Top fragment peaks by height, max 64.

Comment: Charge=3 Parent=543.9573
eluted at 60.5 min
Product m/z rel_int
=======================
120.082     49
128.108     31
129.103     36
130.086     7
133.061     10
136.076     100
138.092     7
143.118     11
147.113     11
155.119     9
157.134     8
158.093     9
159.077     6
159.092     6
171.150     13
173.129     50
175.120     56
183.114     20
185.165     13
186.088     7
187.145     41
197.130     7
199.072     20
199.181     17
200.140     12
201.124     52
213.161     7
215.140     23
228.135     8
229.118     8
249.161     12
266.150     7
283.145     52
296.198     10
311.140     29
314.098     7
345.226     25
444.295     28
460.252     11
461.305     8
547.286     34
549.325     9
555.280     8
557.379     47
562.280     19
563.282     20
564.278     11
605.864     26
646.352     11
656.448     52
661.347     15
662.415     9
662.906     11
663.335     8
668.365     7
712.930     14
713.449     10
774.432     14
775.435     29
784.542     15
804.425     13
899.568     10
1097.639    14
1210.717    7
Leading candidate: VVGQEEAISAVSN[Deamidated]GIR
How sure: 0.90
Theoretical neutral mass: 1628.8370 Da
Error: +8.0 ppm
Share of listed intensity explained: 14%
Bond coverage: 6 of 15
Precursor neutral mass: 1628.850 Da
Annotation:
- y1-NH3, 158.093
- a2, 171.150
- y1, 175.120
- y3, 345.226
- y4, 460.252
- y5, 547.286
- y6, 646.352
- y8, 804.425

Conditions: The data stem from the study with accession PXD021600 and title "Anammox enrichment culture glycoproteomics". Organisms in this study: Candidatus Kuenenia stuttgartensis and Candidatus Brocadia sapporoensis. Sample conditions: material: enrichment culture biomass. Protease for the digest: trypsin. MS instrument: Q Exactive | fragmentation: HCD.